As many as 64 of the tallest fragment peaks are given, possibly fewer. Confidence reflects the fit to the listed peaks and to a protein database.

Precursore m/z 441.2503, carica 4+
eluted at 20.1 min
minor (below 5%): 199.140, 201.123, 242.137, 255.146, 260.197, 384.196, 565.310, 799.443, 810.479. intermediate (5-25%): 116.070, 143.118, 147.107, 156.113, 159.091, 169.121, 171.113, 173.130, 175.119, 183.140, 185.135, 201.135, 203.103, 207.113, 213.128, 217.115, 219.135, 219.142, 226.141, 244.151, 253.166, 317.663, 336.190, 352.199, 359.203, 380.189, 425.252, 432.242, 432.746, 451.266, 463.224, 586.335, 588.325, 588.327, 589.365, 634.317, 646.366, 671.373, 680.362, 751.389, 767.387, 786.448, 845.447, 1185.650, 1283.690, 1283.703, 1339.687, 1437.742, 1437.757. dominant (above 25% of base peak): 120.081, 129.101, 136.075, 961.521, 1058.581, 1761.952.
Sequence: VPKPGPGAPPIYHYIR
Reliability: 99%
Matched intensity: 33% | Bond coverage: 10 of 15 | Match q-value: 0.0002 | Observed mass: 1760.972 Da | Residues the ladder does not order: V1-K3, P4-G5, P6-G7, Y14-I15
Fragment ions: [(1058.581, "y8"), (136.075, "immonium Y"), (961.521, "y7"), (751.389, "y5"), (226.141, "y3++"), (175.119, "y1"), (1283.690, "y11"), (588.325, "y4"), (1437.757, "y13"), (451.266, "y3"), (432.746, "y6++"), (565.310, "y9++")]

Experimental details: Protein cleavage by trypsin.